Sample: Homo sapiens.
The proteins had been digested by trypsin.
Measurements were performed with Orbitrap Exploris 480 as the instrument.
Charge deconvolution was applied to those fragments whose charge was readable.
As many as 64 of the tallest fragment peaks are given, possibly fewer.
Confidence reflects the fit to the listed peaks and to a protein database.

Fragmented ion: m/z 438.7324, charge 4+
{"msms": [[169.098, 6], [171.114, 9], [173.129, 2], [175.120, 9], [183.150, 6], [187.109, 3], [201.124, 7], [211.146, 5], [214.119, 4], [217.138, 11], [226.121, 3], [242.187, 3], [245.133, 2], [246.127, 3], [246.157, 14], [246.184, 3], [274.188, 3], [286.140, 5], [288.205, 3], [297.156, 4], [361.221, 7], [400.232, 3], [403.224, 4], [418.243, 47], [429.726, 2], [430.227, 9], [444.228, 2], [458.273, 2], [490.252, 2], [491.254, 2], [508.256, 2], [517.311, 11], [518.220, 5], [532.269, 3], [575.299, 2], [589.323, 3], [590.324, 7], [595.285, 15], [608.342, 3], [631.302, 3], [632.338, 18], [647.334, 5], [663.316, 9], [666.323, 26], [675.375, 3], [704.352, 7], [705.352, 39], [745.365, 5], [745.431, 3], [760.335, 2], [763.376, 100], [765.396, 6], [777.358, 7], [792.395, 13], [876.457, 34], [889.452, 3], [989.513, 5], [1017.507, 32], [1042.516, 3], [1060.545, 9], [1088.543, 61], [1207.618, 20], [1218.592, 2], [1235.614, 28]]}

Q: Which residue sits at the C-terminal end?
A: Arginine (R).

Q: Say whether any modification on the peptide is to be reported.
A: No, none.

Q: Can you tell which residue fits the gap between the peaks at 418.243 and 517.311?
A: Here the gap is 99.068, a match for valine (V) with its residue mass of 99.068.

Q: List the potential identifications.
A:
#1 TWRPNHPQAFVGSVR (prob. 0.99)

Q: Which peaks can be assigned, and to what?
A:
175.12	y1
274.19	y2
297.16	b7 3+
361.22	y3
400.23	y4-H2O
418.24	y4
444.23	internal-PQAF
517.31	y5
792.40	b6
876.46	parent 2+
889.45	b7
989.51	a8
1017.51	b8
1060.55	a9
1088.54	b9
1207.62	a10
1218.59	b10-NH3
1235.61	b10

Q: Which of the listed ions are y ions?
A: y1, y2, y3, y4 and y5.

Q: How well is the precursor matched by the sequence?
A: Expected m/z 438.7327; deviation -0.6 ppm.

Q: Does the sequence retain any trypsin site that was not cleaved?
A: Zero.